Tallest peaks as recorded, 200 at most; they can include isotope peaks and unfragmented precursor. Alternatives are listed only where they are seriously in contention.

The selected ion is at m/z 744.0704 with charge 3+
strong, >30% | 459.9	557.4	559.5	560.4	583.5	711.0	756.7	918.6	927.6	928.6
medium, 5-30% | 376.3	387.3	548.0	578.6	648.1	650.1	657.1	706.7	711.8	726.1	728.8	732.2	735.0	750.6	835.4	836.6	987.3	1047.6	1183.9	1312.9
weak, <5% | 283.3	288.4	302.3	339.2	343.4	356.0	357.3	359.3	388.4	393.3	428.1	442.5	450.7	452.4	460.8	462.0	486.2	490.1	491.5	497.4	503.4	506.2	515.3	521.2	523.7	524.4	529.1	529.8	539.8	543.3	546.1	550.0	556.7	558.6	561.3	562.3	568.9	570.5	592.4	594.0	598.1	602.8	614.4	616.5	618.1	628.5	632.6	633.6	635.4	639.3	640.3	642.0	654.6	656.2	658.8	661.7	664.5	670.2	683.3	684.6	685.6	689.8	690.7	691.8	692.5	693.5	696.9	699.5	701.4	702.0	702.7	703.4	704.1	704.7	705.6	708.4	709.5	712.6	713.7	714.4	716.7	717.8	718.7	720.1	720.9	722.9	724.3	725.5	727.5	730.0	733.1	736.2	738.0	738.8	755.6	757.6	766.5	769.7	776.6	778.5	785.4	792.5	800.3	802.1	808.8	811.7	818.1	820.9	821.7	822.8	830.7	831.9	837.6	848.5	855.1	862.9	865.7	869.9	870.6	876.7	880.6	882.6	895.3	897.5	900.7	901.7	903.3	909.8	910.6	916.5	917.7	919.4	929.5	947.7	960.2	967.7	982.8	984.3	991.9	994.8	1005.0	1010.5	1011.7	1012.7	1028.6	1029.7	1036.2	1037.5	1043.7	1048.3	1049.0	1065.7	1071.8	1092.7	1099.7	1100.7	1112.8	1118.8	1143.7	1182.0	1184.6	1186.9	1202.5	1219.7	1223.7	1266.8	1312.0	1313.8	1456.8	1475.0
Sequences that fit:
  [TMT6plex]-LVNTVPSATAEPAGDSDK[TMT6plex] (prob. 0.99)
Precursor error: -0.0 ppm; Explained intensity: 37%; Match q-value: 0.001; Protein match: Probable cysteine--tRNA ligase, mitochondrial (Cars2, G3X975); Neutral mass: 2229.189 Da; Order not fixed by the main ion series: L1-V5, P6-A8, P12-A13
Assignments:
ion	m/z
b17++	927.6
y7	918.6
b5	756.7
y7++	459.9
b10-H2O++	583.5
b11	1312.9
b11++	657.1
b13-H2O++	732.2
y8	1047.6
y13-H2O++	728.8
y3	578.6
y5	750.6
b10	1183.9
y8++	524.4
b16++	870.6
b5 isotope	757.6
y4	693.5
b10++	592.4
y13++	738.0
b9	1112.8
b11 isotope	1313.8
b8	1011.7
y7 isotope	919.4
y8-H2O	1029.7
y2	491.5
b14++	769.7
b8 isotope	1012.7

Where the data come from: Origin (species): Mus musculus. Sample details: strain: Diversity Outbred; material: heart; mixed in run: 10 mice of ages 6, 12 and 18 months, both sexes. enzyme=trypsin. Mass spectrometer: Orbitrap Fusion. Fragmentation method: CID. MS2 resolution: low (0.5 m/z tolerance).